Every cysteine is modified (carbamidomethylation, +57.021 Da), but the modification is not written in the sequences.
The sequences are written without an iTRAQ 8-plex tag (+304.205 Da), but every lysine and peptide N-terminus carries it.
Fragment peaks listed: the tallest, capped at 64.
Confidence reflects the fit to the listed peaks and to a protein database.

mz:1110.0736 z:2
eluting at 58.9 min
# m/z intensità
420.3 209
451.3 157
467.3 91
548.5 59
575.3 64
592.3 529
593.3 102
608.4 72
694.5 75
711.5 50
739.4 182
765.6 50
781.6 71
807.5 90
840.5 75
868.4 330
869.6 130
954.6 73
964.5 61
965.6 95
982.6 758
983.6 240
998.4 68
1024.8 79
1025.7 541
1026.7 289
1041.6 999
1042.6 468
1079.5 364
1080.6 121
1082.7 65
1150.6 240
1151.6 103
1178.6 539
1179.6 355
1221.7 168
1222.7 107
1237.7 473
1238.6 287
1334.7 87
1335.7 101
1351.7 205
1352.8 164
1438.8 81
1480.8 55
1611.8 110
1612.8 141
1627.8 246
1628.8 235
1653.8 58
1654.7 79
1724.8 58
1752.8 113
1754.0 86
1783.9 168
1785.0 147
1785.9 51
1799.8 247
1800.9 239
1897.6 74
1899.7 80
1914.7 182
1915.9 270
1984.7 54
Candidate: ISSFEQRLM[Oxidation]NEIEFR [0.90]
Mods: oxidation on M9
Calculated mass: 2218.1359 Da
Intensity explained: 29%
Protein match: Myopalladin (Mypn, A0A0G2K046)
Precursor neutral mass: 2218.133 Da
Ion assignments: 451.3 = y3, 575.3 = b3-NH3, 592.3 = b3, 593.3 = b3 iso1, 711.5 = a4, 739.4 = b4, 807.5 = y6, 840.5 = a5, 868.4 = b5, 869.6 = b5 iso1, 954.6 = y7, 1237.7 = a8, 1351.7 = y10, 1352.8 = y10 iso1, 1480.8 = y11, 1627.8 = y12, 1628.8 = y12 iso1, 1783.9 = y14-H2O, 1785.0 = y14-H2O iso1

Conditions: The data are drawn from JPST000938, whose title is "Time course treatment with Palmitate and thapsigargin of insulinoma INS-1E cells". Sample organism: Rattus rattus. Recorded for this sample: material: INS-1E insulinoma cells; strain: INS-1E. For digestion, trypsin was used. Fragmentation was carried out by CID, with LTQ Orbitrap Velos as the instrument. Expect fragment mass errors of up to 0.5 m/z.